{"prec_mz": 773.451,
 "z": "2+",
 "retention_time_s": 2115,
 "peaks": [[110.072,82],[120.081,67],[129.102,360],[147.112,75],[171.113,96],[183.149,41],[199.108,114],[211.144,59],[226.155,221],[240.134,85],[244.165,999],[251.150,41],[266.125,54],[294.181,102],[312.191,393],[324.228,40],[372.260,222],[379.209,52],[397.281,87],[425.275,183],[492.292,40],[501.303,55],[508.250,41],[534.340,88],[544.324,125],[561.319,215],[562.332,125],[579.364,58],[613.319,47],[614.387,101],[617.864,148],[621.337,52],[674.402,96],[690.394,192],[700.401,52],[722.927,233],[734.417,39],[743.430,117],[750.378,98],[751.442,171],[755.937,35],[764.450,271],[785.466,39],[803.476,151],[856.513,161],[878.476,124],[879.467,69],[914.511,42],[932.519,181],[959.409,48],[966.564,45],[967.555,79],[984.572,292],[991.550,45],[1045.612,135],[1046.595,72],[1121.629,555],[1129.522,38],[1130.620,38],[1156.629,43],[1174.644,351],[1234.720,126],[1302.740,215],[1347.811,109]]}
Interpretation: TPLLHQIELEKPK - very strong
Mods: none; Molecular formula: C71H120N18O20; Bonds covered: 12 of 12; Protein's organism: Homo sapiens; Residues whose order the peaks leave open: none
Annotation: imm. H at 110.072 | y1-H2O at 129.102 | y1 at 147.112 | a2 at 171.113 | int. PL-CO at 183.149 | b2 at 199.108 | int. PL at 211.144 | y2-H2O at 226.155 | y2 at 244.165 | int. LH at 251.150 | int. HQ at 266.125 | b3-H2O at 294.181 | b3 at 312.191 | int. PLL at 324.228 | y3 at 372.260 | int. LHQ at 379.209 | a4 at 397.281 | b4 at 425.275 | int. LLHQ at 492.292 | y4 at 501.303 | int. HQIE at 508.250 | a5 at 534.340 | b5-H2O at 544.324 | y9++ at 561.319 | b5 at 562.332 | y5 at 614.387 | y10++ at 617.864 | y11++ at 674.402 | b6 at 690.394 | b12++ at 700.401 | y12++ at 722.927 | y6 at 743.430 | precursor-H2O++ at 764.450 | b7-H2O at 785.466 | b7 at 803.476 | y7 at 856.513 | b8-H2O at 914.511 | b8 at 932.519 | y8-H2O at 966.564 | y8 at 984.572 | b9 at 1045.612 | y9 at 1121.629 | b10-H2O at 1156.629 | b10 at 1174.644 | y10 at 1234.720 | b11 at 1302.740

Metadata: The sample was prepared from Homo sapiens. Fragmentation | HCD.